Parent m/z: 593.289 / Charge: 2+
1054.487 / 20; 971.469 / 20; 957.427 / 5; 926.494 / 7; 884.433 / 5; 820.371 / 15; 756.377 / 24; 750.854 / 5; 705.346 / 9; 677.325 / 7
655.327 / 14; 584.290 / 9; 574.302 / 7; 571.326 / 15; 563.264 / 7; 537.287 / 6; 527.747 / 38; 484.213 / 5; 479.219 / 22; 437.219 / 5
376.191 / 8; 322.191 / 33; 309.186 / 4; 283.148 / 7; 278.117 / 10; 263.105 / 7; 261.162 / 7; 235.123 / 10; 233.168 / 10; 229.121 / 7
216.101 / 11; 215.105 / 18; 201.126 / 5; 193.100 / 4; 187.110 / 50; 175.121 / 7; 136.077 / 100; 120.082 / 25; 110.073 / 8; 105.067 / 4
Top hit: DVSQTAFDFR - 99%
Mods: none
Chemical formula: C52H76N14O18
Share of listed intensity explained: 36%
Bonds covered: 8 of 9
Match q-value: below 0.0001
Measured neutral mass: 1184.563 Da
Peak labels: 120.082: imm. F, 175.121: y1, 187.110: a2, 215.105: b2, 322.191: y2, 437.219: y3, 584.290: y4, 655.327: y5, 756.377: y6, 884.433: y7, 971.469: y8
Likely interfering peptide: GGYFDLAPHDMGENVR/3 at m/z 593.28, with 278.117: b3, 574.302: y5, 705.346: y6, 820.371: y7, 957.427: y8, 1054.487: y9

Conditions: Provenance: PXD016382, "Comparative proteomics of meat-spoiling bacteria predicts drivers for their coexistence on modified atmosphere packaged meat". Sample details: material: bacterial cells; medium: meat simulation medium; time: exponential growth phase. The proteins underwent trypsin digestion. Instrument: Q Exactive HF-X (fragmentation by HCD).